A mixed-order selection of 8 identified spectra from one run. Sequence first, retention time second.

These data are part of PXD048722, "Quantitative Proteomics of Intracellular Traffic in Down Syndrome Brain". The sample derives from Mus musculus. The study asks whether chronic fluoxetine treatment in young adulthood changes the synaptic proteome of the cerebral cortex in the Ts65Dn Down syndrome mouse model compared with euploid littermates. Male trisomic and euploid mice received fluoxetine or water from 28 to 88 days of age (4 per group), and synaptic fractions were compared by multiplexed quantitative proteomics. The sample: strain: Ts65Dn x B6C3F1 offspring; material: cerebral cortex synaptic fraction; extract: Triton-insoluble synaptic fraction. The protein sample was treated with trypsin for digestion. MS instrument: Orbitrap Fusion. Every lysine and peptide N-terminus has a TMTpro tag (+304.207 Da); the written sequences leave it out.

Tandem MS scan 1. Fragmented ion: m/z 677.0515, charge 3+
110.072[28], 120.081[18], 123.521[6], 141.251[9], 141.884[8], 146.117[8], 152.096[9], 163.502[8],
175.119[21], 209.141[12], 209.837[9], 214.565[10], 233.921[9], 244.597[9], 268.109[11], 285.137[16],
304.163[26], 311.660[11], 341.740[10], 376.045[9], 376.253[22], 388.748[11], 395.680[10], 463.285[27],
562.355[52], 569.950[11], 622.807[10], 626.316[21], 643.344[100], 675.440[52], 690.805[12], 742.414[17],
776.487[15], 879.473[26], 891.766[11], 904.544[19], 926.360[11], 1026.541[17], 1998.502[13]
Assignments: y1 (175.119) | y2 (304.163) | y5 (643.344) | y6 (742.414) | y7 (879.473) | y8 (1026.541) | b1 (376.253) | b2 (463.285) | b3 (562.355) | b4 (675.440) | b5 (776.487) | b6 (904.544) | y5-NH3 (626.316) | internal-FH (285.137) | imm(H) (110.072) | imm(F) (120.081)
Peptide call: ASVITQVFHVPLEER
Match confidence: 99%
Elution time: 163.4 minutes

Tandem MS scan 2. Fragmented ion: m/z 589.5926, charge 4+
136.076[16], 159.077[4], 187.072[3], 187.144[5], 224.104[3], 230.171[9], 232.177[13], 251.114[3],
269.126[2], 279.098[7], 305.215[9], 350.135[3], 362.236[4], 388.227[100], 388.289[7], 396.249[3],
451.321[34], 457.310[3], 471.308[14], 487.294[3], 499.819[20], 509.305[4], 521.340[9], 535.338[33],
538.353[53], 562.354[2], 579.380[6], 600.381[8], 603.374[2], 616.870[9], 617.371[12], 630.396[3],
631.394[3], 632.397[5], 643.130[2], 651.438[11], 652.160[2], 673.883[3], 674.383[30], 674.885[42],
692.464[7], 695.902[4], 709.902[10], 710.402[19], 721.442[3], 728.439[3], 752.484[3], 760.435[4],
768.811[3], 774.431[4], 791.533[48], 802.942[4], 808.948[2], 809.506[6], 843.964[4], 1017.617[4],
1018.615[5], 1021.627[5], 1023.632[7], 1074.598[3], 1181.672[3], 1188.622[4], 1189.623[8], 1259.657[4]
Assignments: y1 (451.321) | y2 (538.353) | y3 (651.438) | y4 (752.484) | y5 (809.506) | b1 (362.236) | b2 (509.305) | b3++ (471.308) | b4++ (499.819) | b5++ (535.338) | b6++ (616.870) | b7++ (674.383) | b8++ (709.902) | y5-H2O++ (396.249) | b11-H2O++ (843.964) | internal-AYD (350.135) | imm(Y) (136.076) | whole tag (305.215) | b6++ isotope (617.371) | b7++ isotope (674.885)
Peptide call: GFKGAYDAQGTLSK
Match confidence: 99%
Elution time: 109.1 minutes

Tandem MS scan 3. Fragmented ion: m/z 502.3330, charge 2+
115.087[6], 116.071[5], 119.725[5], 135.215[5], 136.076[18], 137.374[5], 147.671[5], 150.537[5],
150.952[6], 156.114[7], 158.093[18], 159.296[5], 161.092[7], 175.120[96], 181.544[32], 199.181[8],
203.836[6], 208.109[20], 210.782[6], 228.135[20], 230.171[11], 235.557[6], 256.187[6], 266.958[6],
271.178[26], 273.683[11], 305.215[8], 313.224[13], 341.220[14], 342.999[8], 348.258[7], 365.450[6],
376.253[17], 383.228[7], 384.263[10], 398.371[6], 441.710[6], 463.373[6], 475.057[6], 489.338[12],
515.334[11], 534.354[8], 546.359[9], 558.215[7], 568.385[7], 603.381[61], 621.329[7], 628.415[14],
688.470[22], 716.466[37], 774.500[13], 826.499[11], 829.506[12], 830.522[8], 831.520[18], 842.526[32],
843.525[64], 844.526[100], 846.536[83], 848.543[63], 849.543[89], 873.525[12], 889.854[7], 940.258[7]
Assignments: y1 (175.120) | y5 (515.334) | y6 (628.415) | b1 (376.253) | b2 (489.338) | b3 (546.359) | b4 (603.381) | b5 (716.466) | y1-NH3 (158.093) | y2-NH3 (271.178) | y3-NH3 (384.263) | a1 (348.258) | a5 (688.470) | internal-LGG (228.135) | internal-LGGL (341.220) | whole tag (305.215)
Peptide call: ALGGLLR
Match confidence: 98%
Elution time: 126.3 minutes

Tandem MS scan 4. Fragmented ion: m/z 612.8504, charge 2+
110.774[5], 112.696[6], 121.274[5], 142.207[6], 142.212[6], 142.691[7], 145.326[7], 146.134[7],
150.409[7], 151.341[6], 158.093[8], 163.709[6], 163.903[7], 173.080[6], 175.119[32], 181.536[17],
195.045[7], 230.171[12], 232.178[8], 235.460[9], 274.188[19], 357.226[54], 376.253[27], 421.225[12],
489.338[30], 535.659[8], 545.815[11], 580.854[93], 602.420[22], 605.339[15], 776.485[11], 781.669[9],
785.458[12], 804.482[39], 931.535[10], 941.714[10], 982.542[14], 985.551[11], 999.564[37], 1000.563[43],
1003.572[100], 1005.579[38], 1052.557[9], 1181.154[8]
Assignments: y1 (175.119) | y2 (274.188) | y3 (421.225) | b1 (376.253) | b2 (489.338) | b3 (602.420) | b5 (804.482) | y1-NH3 (158.093) | y3-CH4SO (357.226) | y7-CH4SO (785.458) | a5 (776.485) | precursor-CH4SO++ (580.854)
Peptide call: ALLSDM(+15.99)VR
Match confidence: 99%
Elution time: 94.0 minutes

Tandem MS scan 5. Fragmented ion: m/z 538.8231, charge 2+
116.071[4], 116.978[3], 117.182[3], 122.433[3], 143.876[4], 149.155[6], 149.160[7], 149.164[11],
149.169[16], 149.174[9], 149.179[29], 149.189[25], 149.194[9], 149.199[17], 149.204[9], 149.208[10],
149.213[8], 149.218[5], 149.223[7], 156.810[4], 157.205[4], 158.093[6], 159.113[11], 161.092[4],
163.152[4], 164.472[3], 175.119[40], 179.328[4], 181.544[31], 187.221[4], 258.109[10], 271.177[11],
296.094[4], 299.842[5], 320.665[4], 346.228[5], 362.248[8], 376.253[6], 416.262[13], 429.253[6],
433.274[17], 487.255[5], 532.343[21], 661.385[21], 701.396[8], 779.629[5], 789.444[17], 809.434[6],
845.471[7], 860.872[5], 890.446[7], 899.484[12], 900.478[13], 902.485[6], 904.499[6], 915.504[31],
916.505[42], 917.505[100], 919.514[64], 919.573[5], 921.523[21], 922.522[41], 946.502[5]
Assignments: y1 (175.119) | y3 (416.262) | y6 (701.396) | b1 (376.253) | b2 (433.274) | b3 (532.343) | b4 (661.385) | b5 (789.444) | y1-NH3 (158.093) | y2-NH3 (271.177)
Peptide call: AGVEQLR
Match confidence: 95%
Elution time: 57.3 minutes

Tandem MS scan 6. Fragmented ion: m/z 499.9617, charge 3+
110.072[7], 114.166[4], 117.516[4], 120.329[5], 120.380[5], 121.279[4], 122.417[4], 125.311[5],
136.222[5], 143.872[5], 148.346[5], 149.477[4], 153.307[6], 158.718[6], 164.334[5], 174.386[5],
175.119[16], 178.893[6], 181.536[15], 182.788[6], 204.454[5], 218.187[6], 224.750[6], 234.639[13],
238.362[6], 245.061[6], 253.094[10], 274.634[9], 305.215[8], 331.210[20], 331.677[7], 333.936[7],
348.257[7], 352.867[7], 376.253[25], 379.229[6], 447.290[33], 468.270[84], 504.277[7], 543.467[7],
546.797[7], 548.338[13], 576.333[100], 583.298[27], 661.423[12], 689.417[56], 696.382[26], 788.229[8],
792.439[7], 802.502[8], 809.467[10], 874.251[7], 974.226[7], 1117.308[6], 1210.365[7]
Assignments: y1 (175.119) | y3 (331.210) | y4 (468.270) | y4++ (234.639) | y5 (583.298) | y6 (696.382) | y7 (809.467) | b1 (376.253) | b2 (447.290) | b3 (576.333) | b4 (689.417) | b5 (802.502) | y7-NH3 (792.439) | a1 (348.257) | a3 (548.338) | a4 (661.423) | internal-DH (253.094) | imm(H) (110.072) | whole tag (305.215)
Peptide call: AAELLLDHGVR
Match confidence: 99%
Elution time: 123.8 minutes

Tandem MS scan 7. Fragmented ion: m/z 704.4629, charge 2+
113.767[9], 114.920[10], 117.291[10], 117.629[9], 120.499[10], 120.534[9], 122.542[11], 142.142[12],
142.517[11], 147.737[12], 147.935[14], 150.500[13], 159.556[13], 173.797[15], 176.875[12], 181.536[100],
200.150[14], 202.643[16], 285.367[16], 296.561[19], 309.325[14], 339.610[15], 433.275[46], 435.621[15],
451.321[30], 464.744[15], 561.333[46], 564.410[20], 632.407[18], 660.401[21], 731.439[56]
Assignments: y1 (451.321) | y2 (564.410) | b1 (433.275) | b2 (561.333) | b3 (660.401) | b4 (731.439) | a3 (632.407)
Peptide call: QQVALLK
Match confidence: 95%
Elution time: 116.1 minutes

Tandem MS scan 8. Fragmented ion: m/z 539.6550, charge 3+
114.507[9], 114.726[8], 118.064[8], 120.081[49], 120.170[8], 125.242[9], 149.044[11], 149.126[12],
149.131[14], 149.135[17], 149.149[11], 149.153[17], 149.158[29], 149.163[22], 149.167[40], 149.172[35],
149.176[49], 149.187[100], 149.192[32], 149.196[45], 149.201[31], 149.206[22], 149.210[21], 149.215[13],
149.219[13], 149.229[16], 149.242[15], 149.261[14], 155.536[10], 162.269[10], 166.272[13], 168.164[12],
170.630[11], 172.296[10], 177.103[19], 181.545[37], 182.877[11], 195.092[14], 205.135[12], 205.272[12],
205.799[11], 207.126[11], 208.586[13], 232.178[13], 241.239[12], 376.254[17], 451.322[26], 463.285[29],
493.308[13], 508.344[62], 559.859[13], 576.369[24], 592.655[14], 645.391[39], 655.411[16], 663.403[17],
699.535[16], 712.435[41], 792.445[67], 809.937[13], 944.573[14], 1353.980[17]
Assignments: y1 (451.322) | y2 (508.344) | y3 (655.411) | y4 (712.435) | b1 (376.254) | b2 (463.285) | b3 (576.369) | b4 (663.403) | b5 (792.445) | b4-H2O (645.391) | imm(F) (120.081)
Peptide call: ASLSEIGFGK
Match confidence: 99%
Elution time: 145.2 minutes